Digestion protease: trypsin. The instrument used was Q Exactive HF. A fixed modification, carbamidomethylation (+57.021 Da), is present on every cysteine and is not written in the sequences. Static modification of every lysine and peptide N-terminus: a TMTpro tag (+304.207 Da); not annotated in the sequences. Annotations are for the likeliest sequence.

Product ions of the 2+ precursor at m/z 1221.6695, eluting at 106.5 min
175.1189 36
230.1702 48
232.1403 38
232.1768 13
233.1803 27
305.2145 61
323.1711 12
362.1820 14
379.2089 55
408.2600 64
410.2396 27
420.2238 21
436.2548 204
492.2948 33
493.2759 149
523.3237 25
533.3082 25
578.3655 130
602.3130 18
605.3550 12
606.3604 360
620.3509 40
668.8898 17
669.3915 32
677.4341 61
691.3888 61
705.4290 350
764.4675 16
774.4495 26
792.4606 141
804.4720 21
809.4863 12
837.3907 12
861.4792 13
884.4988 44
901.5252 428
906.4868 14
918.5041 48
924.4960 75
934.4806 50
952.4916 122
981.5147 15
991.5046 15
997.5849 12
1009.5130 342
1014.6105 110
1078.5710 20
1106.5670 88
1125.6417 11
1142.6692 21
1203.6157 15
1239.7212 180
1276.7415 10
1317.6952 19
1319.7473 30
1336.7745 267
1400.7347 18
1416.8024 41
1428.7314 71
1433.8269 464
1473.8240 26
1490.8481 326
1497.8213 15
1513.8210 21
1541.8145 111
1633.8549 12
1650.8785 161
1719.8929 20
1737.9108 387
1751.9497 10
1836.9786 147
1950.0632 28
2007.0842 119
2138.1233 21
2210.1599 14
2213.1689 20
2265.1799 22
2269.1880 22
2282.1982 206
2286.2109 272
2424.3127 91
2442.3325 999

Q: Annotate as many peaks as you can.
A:
175.12 → y1 +R
232.14 → y2 +G
379.21 → y3 +F
492.29 → y4 +I
620.35 → y5 +Q
691.39 → y6 +A
804.47 → y7 +L
901.53 → y8 +P
1014.61 → y9 +L
1142.67 → y10 +Q
1239.72 → y11 +P
1336.77 → y12 +P
668.89 → y12++
1433.83 → y13 +P
1490.85 → y14 +G
1650.88 → y15 +C
1737.91 → y16 +S
1836.98 → y17 +V
1950.06 → y18 +L
2007.08 → y19 +G
436.25 → b1 +M
493.28 → b2 +G
606.36 → b3 +L
705.43 → b4 +V
792.46 → b5 +S
952.49 → b6 +C
1009.51 → b7 +G
1106.57 → b8 +P
1203.62 → b9 +P
1428.73 → b11 +PQ
1541.81 → b12 +L
1751.95 → b14 +PL
362.18 → y3-NH3
884.50 → y8-NH3
997.58 → y9-NH3
1125.64 → y10-NH3
1319.75 → y12-NH3
1416.80 → y13-NH3
1473.82 → y14-NH3
1633.85 → y15-NH3
1719.89 → y16-H2O
774.45 → b5-H2O
934.48 → b6-H2O
991.50 → b7-H2O
408.26 → a1
578.37 → a3
677.43 → a4
764.47 → a5
924.50 → a6
981.51 → a7
1078.57 → a8
1400.73 → a11
1513.82 → a12
2442.33 → p
323.17 → internal PPQ
410.24 → internal PLAQ
420.22 → internal PPPQ
523.32 → internal PLAQI
533.31 → internal PPPQL
305.21 → cleaved tag

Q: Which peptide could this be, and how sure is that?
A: MGLVSCGPPPQLPLAQIFGR (firm, 99%)